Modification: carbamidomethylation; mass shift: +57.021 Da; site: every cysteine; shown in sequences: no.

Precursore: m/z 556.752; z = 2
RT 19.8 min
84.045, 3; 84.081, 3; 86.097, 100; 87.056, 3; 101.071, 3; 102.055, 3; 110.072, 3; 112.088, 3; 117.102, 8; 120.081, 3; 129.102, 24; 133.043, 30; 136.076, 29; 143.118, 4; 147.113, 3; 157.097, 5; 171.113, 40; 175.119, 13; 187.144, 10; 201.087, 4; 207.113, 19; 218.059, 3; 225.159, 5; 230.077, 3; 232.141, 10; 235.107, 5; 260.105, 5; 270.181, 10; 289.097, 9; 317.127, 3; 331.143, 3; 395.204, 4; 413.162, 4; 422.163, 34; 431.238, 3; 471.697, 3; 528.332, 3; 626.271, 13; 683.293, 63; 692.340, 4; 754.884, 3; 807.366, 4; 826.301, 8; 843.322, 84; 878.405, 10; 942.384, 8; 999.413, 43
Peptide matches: {"IGVCGACYGR": 0.99}
Modified residues: only the fixed ones
Elemental formula: C45H73N15O14S2
Calculated monoisotopic mass: 1111.4903 Da
Explained intensity: 83%
Taxon: Caulobacter vibrioides
Observed mass: 1111.489 Da
Residues the ladder does not order: A6-C7
Peak annotations:
84.045, 3 <unknown>; 84.081, 3 <unknown>; 86.097, 100 <L/I immonium>; 87.056, 3 <unknown>; 101.071, 3 <unknown>; 102.055, 3 <unknown>; 110.072, 3 <unknown>; 112.088, 3 <R-NH3 immonium>; 117.102, 8 <unknown>; 120.081, 3 <unknown>; 129.102, 24 <int GV-CO>; 133.043, 30 <C(cam) immonium>; 136.076, 29 <Y immonium>; 143.118, 4 <a2>; 147.113, 3 <unknown>; 157.097, 5 <int GV>; 171.113, 40 <b2>; 175.119, 13 <y1>; 187.144, 10 <unknown>; 201.087, 4 <unknown>; 207.113, 19 <unknown>; 218.059, 3 <int CG>; 225.159, 5 <unknown>; 230.077, 3 <unknown>; 232.141, 10 <y2>; 235.107, 5 <unknown>; 260.105, 5 <int VC>; 270.181, 10 <b3>; 289.097, 9 <int CGA>; 317.127, 3 <int GVC>; 331.143, 3 <unknown>; 395.204, 4 <y3>; 413.162, 4 <unknown>; 422.163, 34 <y7 2+>; 431.238, 3 <unknown>; 471.697, 3 <y8 2+>; 528.332, 3 <unknown>; 626.271, 13 <y5>; 683.293, 63 <y6>; 692.340, 4 <unknown>; 754.884, 3 <unknown>; 807.366, 4 <unknown>; 826.301, 8 <y7-NH3>; 843.322, 84 <y7>; 878.405, 10 <unknown>; 942.384, 8 <y8>; 999.413, 43 <y9>

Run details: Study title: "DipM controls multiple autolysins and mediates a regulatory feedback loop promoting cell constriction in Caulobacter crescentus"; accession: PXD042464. The sample derives from Caulobacter vibrioides. Sample details: strain: NA1000 derivative; material: cells; extract: anti-FLAG co-immunoprecipitation after formaldehyde crosslinking. Proteolytic enzyme: trypsin. Spectra from Q Exactive Plus, fragmentation method HCD.